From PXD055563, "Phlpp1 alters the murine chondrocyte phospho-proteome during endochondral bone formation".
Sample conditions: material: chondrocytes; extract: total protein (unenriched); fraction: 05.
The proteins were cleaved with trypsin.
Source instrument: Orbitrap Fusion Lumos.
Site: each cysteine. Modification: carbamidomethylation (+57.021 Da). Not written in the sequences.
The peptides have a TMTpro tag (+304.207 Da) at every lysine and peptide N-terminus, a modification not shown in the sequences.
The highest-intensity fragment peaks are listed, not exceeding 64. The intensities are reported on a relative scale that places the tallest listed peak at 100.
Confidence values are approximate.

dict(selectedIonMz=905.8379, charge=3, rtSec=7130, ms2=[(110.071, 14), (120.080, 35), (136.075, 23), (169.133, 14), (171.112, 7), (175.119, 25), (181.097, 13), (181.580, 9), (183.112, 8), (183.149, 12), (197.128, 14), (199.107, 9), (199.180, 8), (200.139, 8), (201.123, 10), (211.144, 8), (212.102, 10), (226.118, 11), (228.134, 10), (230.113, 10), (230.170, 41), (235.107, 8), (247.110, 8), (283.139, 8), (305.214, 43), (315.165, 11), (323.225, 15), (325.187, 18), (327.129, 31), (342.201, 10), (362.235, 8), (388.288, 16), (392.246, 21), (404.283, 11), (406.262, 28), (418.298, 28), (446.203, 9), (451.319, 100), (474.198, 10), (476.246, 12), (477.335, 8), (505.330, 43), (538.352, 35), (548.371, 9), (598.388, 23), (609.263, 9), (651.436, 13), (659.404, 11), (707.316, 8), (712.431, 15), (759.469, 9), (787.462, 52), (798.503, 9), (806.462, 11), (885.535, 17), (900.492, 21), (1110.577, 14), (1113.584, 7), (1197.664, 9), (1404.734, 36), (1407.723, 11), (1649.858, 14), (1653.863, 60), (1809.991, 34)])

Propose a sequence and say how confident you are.
SIPGQPNDFFPVQVSFISK
Confidence: 0.99

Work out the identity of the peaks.
y1 451.319
y2 538.352
y3 651.436
y4 798.503
y5 885.535
b1 392.246
b2 505.330
b4 659.404
b5 787.462
b8 1113.584
b10 1407.723
a2 477.335
a5 759.469
internal PGQ 283.139
internal QVS 315.165
internal PVQ 325.187
internal PND 327.129
internal PNDF 474.198
internal PGQPND 609.263
F immonium 120.080
cleaved tag 305.214

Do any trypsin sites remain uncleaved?
None present.

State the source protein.
Coatomer subunit delta (Arcn1, Q5XJY5), residues 457 to 475.